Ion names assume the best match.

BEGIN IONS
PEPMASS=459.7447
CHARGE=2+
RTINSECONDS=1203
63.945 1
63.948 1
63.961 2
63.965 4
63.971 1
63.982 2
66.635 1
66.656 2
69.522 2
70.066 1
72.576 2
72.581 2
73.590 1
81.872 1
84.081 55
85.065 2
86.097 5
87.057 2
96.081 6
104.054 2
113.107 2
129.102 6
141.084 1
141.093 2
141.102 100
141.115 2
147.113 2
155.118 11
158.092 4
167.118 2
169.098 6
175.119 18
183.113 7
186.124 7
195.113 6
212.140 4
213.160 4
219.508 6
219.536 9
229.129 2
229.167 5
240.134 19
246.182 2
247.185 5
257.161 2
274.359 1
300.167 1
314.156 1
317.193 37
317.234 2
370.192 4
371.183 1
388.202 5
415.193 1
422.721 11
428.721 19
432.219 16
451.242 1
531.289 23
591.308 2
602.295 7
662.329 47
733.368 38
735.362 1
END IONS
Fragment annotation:
- imm. M, 104.05
- y1-NH3, 158.09
- y1, 175.12
- y2-NH3, 229.13
- a2, 229.17
- b2-NH3, 240.13
- b2, 257.16
- y3-NH3, 300.17
- y3, 317.19
- b3-H2O, 370.19
- b3, 388.20
- y4-NH3, 415.19
- y4, 432.22
- y5, 531.29
- b5, 602.30
- y6, 662.33
- y7, 733.37
Shortlist:
  K[+57.0215]AMVDAAR [moderate, 65%]
  [+57.0215]-KAMVDAAR [very weak, 25%]
Too few site-determining ions to place the modification firmly.
Observed mass: 917.475 Da

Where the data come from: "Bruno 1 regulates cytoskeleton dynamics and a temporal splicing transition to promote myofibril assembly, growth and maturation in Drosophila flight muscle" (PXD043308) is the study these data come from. Biological source: Drosophila melanogaster. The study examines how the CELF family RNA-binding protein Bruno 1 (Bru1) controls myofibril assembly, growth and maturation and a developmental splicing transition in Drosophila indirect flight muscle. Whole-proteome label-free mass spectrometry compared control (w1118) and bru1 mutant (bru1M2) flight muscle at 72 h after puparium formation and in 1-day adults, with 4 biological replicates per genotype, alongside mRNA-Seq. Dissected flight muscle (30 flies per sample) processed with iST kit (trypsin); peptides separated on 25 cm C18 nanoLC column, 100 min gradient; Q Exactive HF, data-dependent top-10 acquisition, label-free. The peptides result from digestion with trypsin. Fragmentation was carried out by HCD, with Q Exactive HF as the instrument.